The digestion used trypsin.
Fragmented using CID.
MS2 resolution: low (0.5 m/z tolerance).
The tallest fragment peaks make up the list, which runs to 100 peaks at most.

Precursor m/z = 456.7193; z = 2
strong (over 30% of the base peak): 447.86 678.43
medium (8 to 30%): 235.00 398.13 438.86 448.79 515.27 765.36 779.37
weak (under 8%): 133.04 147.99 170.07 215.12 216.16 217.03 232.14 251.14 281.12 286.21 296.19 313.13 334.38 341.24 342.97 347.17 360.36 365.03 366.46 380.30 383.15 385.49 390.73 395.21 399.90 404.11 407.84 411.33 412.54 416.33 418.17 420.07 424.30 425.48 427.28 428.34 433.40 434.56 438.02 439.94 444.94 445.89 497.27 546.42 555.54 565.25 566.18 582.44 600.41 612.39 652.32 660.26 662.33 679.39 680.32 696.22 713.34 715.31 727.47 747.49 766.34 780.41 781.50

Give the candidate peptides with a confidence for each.
#1 KASEVYSE (prob. 0.98)

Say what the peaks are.
- y1, 147.99
- y2, 235.00
- y3, 398.13
- b4, 416.33
- b5, 515.27
- b6, 678.43
- b7, 765.36
- y2-H2O, 217.03
- parent-H2O^2+, 447.86
- b6 M+1, 679.39

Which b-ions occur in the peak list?
b4, b5, b6 and b7.

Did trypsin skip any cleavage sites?
Cleavage was missed after K1, for a total of 1.

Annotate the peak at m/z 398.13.
m/z 398.13 represents y3, namely the last 3 residues (YSE), charge 1+.

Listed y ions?
y1, y2 and y3.